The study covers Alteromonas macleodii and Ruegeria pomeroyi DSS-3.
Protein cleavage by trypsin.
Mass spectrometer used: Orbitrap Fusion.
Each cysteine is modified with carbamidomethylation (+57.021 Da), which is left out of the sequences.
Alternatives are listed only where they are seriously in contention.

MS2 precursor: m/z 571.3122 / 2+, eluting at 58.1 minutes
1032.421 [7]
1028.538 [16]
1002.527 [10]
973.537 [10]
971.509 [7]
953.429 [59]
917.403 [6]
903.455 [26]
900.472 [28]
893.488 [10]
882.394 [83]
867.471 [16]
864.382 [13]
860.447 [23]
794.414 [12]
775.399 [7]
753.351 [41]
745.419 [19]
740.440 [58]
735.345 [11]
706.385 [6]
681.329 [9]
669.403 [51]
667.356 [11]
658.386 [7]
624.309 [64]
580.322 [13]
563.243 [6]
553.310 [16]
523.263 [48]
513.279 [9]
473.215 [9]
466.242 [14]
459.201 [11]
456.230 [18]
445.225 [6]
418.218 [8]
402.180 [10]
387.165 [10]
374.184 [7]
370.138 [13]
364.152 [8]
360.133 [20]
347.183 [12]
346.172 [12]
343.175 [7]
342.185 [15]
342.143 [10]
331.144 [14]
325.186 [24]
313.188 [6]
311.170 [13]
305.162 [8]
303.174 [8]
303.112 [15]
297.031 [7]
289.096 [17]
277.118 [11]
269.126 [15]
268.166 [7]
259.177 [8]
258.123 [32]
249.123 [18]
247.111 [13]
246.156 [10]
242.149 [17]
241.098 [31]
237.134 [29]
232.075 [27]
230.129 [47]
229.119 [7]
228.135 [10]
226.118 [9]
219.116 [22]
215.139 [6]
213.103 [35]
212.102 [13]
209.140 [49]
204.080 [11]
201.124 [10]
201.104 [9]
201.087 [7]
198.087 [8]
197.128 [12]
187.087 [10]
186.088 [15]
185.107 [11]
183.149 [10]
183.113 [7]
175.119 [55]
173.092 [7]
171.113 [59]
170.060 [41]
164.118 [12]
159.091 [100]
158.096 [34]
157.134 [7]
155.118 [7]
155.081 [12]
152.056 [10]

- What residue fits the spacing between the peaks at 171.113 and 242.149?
  The spacing comes out at 71.036. That corresponds to alanine (A), residue mass 71.037.

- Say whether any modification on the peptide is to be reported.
  No modification to report.

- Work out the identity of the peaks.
  m/z 175.119: y1+
m/z 246.156: y2+
m/z 669.403: y6+
m/z 740.440: y7+
m/z 900.472: y8+
m/z 971.509: y9+
m/z 1028.538: y10+
m/z 171.113: b2+
m/z 242.149: b3+
m/z 402.180: b4+
m/z 473.215: b5+
m/z 343.175: y3-NH3+
m/z 553.310: y5-NH3+
m/z 374.184: a4+
m/z 445.225: a5+

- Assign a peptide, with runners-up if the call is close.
  LGACAVPINAR
Certainty: 0.99
Next best: nothing close
Apparently also in the isolation window: WAEETGGSFR (2+), giving b2+ 258.123, b3+ 387.165, y4+ 466.242, y5+ 523.263, y6+ 624.309, y7+ 753.351, y8+ 882.394, y9+ 953.429